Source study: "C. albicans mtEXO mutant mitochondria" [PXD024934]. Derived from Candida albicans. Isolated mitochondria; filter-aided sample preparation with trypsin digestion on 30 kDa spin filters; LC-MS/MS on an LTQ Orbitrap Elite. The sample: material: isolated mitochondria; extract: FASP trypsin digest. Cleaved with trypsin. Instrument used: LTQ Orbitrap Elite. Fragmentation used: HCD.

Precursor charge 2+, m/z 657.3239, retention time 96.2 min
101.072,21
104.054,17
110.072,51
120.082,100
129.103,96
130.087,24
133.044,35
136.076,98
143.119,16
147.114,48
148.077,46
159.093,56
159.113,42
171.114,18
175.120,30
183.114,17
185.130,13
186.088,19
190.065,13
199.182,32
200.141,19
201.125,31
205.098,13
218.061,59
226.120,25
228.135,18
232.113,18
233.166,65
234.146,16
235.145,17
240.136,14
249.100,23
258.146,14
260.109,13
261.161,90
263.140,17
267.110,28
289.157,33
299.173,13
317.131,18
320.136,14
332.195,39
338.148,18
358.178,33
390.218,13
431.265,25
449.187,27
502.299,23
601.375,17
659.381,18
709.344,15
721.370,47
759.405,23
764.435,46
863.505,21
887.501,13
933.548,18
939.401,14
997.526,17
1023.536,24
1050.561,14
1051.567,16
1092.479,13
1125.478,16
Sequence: GC[+57.0215]VYLPAYGWK - 0.99
Mods: carbamidomethylation on C2
Monoisotopic mass: 1312.6274 Da
Mass error: +4.4 ppm
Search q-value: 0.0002
Residues whose order the peaks leave open: G1-C2, Y4-L5, P6-Y8, G9-W10
Peak labels: y1-18 (129.10) | y1-17 (130.09) | imm(C(cam)) (133.04) | imm(Y) (136.08) | y1 (147.11) | imm(W) (159.09) | a2 (190.07) | b2 (218.06) | b3 (317.13) | y3 (390.22) | y6 (721.37) | y8 (997.53)